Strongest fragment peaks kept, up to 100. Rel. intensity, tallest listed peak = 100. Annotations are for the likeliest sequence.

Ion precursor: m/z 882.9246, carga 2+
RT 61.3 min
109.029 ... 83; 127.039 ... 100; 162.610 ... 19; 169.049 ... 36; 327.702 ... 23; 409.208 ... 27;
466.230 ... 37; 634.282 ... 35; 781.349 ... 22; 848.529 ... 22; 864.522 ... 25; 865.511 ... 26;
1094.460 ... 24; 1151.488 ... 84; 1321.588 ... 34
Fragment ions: y5+ (634.28), y6+ +F (781.35), y9+ +PES (1094.46), y10+ +G (1151.49), y12+ +GI (1321.59)
ID: QTLTGIGPESFGWDEK
Confidence: 0.90
Runners-up: none in contention
Chemical formula: C79H117N19O27
Precursor mass error: -1.1 ppm
Explained intensity: 33%
Bonds covered: 5 of 15
Termini: one end was not made by the enzyme
Stretches of unproven order: Q1-T4, G5-I6, P8-S10, G12-K16

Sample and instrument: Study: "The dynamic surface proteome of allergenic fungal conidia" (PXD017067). Cleavage enzyme: trypsin. Analysis was carried out on Q Exactive.